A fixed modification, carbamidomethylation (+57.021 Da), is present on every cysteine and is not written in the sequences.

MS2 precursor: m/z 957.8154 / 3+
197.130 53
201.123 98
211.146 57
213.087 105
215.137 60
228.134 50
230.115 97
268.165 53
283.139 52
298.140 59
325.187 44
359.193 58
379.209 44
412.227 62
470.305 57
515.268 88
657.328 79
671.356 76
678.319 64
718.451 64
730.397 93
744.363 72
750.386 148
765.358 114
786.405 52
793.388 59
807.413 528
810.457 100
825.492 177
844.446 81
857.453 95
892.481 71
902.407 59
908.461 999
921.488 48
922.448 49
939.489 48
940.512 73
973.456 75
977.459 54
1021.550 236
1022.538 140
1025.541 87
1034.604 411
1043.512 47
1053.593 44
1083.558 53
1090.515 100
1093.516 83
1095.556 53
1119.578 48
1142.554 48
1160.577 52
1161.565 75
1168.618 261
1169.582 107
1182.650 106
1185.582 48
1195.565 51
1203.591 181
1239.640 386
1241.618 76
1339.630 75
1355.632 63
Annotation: {"internal IT-H2O": 197.130, "internal LS": 201.123, "internal PD": 213.087, "internal IT": 215.137, "internal QV": 228.134, "y3": 379.209, "b4": 515.268, "b5": 678.319, "y8": 750.386, "b6": 765.358, "y9": 807.413, "y10": 908.461, "y19-NH3++": 939.489, "y11": 1021.550, "b9": 1090.515, "y12": 1168.618, "b10-H2O": 1185.582, "b10": 1203.591, "y13": 1239.640}
First choice: YTHIYSPDLLSDQVAFITGGGSGIGFR
Confidence: 90%
Molecular formula: C131H195N33O40; Species: Danio rerio; Neutral mass: 2870.424 Da

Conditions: Sample species: Danio rerio. Sample details: material: regenerating mandible tissue. Proteins were cut into peptides with trypsin. Acquisition instrument: Q Exactive HF. The software merged each recognised isotope cluster into one peak at charge 1.